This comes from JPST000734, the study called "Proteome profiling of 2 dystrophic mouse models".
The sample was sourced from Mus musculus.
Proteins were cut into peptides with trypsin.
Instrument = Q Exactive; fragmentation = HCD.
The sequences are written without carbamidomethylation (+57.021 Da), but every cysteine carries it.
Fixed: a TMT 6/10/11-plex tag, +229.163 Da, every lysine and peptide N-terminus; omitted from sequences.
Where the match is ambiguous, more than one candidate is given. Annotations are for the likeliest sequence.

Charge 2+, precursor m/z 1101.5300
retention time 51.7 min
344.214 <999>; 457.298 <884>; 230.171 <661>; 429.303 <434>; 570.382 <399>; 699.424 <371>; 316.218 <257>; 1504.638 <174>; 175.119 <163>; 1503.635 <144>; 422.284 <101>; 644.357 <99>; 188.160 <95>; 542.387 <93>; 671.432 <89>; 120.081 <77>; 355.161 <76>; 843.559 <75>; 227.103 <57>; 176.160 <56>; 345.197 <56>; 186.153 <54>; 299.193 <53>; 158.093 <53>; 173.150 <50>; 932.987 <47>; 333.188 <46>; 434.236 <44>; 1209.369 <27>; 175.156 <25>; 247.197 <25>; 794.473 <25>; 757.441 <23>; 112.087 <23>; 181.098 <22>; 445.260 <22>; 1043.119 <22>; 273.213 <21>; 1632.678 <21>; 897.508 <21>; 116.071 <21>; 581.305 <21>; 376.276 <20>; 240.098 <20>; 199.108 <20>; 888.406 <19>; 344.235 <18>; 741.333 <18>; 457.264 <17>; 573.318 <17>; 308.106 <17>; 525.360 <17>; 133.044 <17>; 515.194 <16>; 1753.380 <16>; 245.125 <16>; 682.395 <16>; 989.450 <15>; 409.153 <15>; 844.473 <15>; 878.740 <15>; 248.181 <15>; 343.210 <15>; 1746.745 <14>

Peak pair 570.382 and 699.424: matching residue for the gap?
The observed gap, 129.042, agrees with the residue mass of glutamate (E), 129.043.

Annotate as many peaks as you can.
175.119 [y1 +R], 333.188 [y3 +AS], 434.236 [y4 +T], 581.305 [y5 +F], 741.333 [y6 +C], 888.406 [y7 +F], 989.450 [y8 +T], 1503.635 [y12], 1632.678 [y13 +E], 344.214 [b1 +N], 457.298 [b2 +L], 570.382 [b3 +I], 699.424 [b4 +E], 158.093 [y1-NH3], 245.125 [y2-NH3], 682.395 [b4-NH3], 316.218 [a1], 429.303 [a2], 542.387 [a3], 671.432 [a4], 199.108 [int. EP-CO], 227.103 [int. EP], 308.106 [int. FC], 355.161 [int. PEQ], 409.153 [int. CTF], 515.194 [int. PEQC], 112.087 [imm. R-NH3], 120.081 [imm. F], 133.044 [imm. C(cam)], 230.171 [cleaved tag], 1504.638 [y12 isotope]

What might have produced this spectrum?
- NLIEPEQCTFCFTASR 99%

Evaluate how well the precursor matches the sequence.
With a calculated m/z of 1101.5297, the error comes to +0.3 ppm.